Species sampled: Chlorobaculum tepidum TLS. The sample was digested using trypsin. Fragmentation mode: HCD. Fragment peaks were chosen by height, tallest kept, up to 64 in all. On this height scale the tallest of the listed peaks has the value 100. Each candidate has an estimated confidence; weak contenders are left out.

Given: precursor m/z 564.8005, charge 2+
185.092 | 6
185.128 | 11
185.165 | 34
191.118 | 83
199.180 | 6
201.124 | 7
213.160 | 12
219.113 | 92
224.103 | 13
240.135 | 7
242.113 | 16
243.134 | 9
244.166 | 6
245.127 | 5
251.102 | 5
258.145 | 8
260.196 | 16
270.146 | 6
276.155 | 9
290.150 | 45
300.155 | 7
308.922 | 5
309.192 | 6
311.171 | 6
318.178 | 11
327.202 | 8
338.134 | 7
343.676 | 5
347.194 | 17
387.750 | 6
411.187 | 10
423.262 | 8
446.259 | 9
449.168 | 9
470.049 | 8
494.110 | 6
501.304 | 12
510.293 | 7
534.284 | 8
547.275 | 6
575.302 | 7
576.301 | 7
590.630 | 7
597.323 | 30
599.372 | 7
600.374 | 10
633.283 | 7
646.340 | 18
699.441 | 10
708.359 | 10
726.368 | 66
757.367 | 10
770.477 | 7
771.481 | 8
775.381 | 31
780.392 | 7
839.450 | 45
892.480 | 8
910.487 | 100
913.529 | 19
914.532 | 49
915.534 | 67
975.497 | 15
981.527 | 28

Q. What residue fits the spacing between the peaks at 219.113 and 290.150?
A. The residue mass of alanine (A) is 71.037, which matches the gap of 71.037.

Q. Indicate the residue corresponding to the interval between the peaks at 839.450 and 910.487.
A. That is a gap of 71.037, so it matches alanine (A) (residue mass 71.037).

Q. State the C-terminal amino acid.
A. Residue: lysine (K).

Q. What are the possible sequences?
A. FAAIESSYLK, almost certain

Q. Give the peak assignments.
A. 185.128 internal AI, 191.118 a2, 219.113 b2, 243.134 internal IE, 251.102 internal SY, 260.196 y2, 290.150 b3, 338.134 internal SSY, 423.262 y3, 510.293 y4, 597.323 y5, 708.359 y6-H2O, 726.368 y6, 839.450 y7, 892.480 y8-H2O, 910.487 y8, 981.527 y9

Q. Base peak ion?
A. The peak at m/z 910.487 is the ion y8, which here means the last 8 residues (AIESSYLK), charge 1+.

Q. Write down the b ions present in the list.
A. b2 and b3.